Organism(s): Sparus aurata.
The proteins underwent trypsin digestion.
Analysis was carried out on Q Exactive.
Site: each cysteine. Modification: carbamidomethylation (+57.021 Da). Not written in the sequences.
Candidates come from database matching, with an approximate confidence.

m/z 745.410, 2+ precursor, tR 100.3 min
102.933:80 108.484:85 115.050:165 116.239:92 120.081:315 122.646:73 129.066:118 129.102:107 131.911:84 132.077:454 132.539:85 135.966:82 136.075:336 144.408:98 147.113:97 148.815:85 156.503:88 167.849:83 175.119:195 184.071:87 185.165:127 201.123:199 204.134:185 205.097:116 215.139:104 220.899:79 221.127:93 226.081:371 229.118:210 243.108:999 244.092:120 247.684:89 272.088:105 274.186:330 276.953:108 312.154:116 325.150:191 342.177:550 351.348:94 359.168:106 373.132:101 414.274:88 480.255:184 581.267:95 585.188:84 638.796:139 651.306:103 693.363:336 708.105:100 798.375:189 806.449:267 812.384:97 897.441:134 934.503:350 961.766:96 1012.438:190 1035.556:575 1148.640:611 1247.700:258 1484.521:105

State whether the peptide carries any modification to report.
Modifications to report: none.

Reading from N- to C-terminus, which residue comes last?
Residue: arginine (R).

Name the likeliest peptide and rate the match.
NQVLTQLNVAFSR
P(correct): 0.99
Alternative assignments: none

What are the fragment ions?
120.081 -> imm. F, 175.119 -> y(1), 215.139 -> internal LT, 226.081 -> b(2)-NH3, 243.108 -> b(2), 325.150 -> b(3)-NH3, 342.177 -> b(3), 480.255 -> y(4), 693.363 -> y(6), 806.449 -> y(7), 934.503 -> y(8), 1035.556 -> y(9), 1148.640 -> y(10), 1247.700 -> y(11)

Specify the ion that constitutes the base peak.
The peak at m/z 243.108 is b(2): the first 2 residues (NQ), charge 1+.

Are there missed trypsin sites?
Count: 0.

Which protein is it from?
NADPH--cytochrome P450 reductase (POR, A0A671WTI9), residues 629 to 641.

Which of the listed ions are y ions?
y1, y4, y6, y7, y8, y9, y10 and y11.